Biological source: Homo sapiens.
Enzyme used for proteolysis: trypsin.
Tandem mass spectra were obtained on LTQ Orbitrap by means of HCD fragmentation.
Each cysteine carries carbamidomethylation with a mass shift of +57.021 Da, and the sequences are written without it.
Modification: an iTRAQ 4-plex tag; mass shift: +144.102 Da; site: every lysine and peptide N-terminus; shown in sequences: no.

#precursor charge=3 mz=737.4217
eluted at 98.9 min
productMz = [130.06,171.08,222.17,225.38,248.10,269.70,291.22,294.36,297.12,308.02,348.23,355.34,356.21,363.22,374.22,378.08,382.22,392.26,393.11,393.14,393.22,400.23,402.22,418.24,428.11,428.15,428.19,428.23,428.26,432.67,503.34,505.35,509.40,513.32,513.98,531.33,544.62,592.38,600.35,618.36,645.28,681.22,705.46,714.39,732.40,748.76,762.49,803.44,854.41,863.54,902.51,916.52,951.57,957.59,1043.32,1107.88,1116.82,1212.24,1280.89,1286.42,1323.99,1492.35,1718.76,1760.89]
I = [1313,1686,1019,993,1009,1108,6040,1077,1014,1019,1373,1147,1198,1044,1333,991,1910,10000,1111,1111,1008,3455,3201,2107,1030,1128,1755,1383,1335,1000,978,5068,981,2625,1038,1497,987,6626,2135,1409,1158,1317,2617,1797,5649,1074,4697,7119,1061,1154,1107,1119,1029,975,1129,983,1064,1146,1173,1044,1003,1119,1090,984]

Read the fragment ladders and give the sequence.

The neutral mass of the precursor (m/z 737.4217, 3+) is 2209.243 Da.

Starting from water plus a proton (19.018), the y series reads from the C-terminus:
y1 291.22: +272.20 = K(+144.10)
y2 392.26: +101.04 = T
y3 505.35: +113.09 = L/I
y4 592.38: +87.03 = S
y5 705.46: +113.08 = L/I
y6 762.49: +57.03 = G
y7 863.54: +101.05 = T
Between the last y ion and the whole peptide (MH+): 1346.71 = a stretch that the mass alone does not identify

For the b series, read from the N-terminus and start from a proton (1.007):
b(n) 418.24: +417.23 = perhaps C(+57.02) + L/I, or S + W, after taking off the terminal +144.10 (order unknown)
b(n) 531.33: +113.09 = L/I
b(n) 618.36: +87.03 = S
b(n) 732.40: +114.04 = N
b(n) 803.44: +71.04 = A
b(n) 902.51: +99.07 = V

The complement of y 863.54 lies 445.21 from b 902.51: a stretch that the mass alone does not identify

These singly charged ions give only part of the sequence: <417.23>LSNAV<445.21>TGLSLTK. L = Leu or Ile.

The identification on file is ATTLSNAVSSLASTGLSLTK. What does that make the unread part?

417.23 = (itraq4)-ATT (calculated 417.235)
445.21 = SSLAS (calculated 445.217)
Peptide mass: 2209.241 Da (calculated).

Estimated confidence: very strong, 99%
Fragment annotation:
- 291.22: y1
- 392.26: y2
- 505.35: y3
- 592.38: y4
- 705.46: y5
- 762.49: y6
- 863.54: y7
- 418.24: b3
- 531.33: b4
- 618.36: b5
- 732.40: b6
- 803.44: b7
- 902.51: b8
- 400.23: b3-H2O
- 513.32: b4-H2O
- 600.35: b5-H2O
- 714.39: b6-H2O